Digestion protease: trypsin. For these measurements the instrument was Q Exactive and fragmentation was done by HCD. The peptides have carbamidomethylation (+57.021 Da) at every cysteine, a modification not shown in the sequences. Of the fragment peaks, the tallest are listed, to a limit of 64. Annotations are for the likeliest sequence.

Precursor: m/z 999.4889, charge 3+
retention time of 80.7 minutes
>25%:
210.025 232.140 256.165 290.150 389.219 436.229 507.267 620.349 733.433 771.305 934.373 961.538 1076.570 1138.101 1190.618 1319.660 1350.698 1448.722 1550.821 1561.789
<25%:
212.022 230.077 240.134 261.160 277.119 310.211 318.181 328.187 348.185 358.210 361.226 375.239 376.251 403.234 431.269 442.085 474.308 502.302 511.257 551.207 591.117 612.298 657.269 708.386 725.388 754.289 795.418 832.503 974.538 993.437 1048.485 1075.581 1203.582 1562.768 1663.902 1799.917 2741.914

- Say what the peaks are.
  232.140 (y2) | 436.229 (y4) | 507.267 (y5) | 620.349 (y6) | 733.433 (y7) | 832.503 (y8) | 961.538 (y9) | 1076.570 (y10) | 1190.618 (y11) | 1319.660 (y12) | 1561.789 (y14) | 256.165 (b3) | 403.234 (b4) | 502.302 (b5) | 375.239 (a4) | 474.308 (a5) | 230.077 (internal-ND) | 290.150 (internal-AAF) | 318.181 (internal-AFV) | 389.219 (internal-AAFV) | 657.269 (internal-PNDGCL)

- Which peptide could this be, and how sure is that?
  IAAFVPNDGCLNYIEENDEVLIAGFGR, probability 0.99

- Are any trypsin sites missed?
  The peptide contains none.